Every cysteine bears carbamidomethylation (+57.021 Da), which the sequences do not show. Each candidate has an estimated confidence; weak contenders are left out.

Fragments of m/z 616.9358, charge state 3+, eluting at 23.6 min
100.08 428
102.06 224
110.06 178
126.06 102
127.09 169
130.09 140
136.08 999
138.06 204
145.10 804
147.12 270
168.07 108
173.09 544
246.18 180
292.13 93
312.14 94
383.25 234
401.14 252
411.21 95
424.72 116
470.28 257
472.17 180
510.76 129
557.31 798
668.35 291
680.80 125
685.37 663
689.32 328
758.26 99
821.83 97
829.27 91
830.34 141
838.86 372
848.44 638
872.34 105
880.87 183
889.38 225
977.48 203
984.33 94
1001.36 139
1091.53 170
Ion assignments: y1 +K at 147.12, y2 +V at 246.18, y3 +H at 383.25, y4 +S at 470.28, y5 +S at 557.31, y6 +Q at 685.37, y7 +Y at 848.44, y7^2 at 424.72, y8 +E at 977.48, y9 +N at 1091.53, y12^2 +GND at 689.32, y15^2 +D[Dehydrated]SD at 838.86, y16^2 +T at 889.38, b2 +AT at 173.09, b5 +D[Dehydrated]SD at 472.17, b8 +GND at 758.26, b10 +NE at 1001.36, y1-NH3 at 130.09, y6-NH3 at 668.35, y12-NH3^2 at 680.80, y15-NH3^2 at 830.34, y16-NH3^2 at 880.87, b10-NH3 at 984.33, a2 at 145.10, int. YQ at 292.13, int. SSH at 312.14, int. TD[Dehydrated]SD at 401.14, int. SSHV at 411.21, Imm-E at 102.06, Imm-Y at 136.08
Candidate: ATD[Dehydrated]SDGNDNEYQSSHVK
Certainty: 35%
Runners-up: ATDSD[Dehydrated]GNDNEYQSSHVK, probability 35%; ATDS[Dehydrated]DGNDNEYQSSHVK, probability 15%
Same sequence; the site is what is uncertain.
Source protein: YopX protein domain-containing protein (RAK27_17645, A0AAW9KEC1); Position in protein: 119-135; Species: Carnobacterium maltaromaticum

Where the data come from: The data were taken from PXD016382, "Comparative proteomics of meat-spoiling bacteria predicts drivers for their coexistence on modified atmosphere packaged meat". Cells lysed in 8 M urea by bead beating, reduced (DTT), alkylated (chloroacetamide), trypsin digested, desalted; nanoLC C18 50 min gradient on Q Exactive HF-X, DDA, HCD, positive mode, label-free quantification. Recorded for this sample: material: bacterial cells; medium: meat simulation medium; time: exponential growth phase. The peptides result from digestion with trypsin. Instrument and fragmentation method: Q Exactive HF-X, HCD.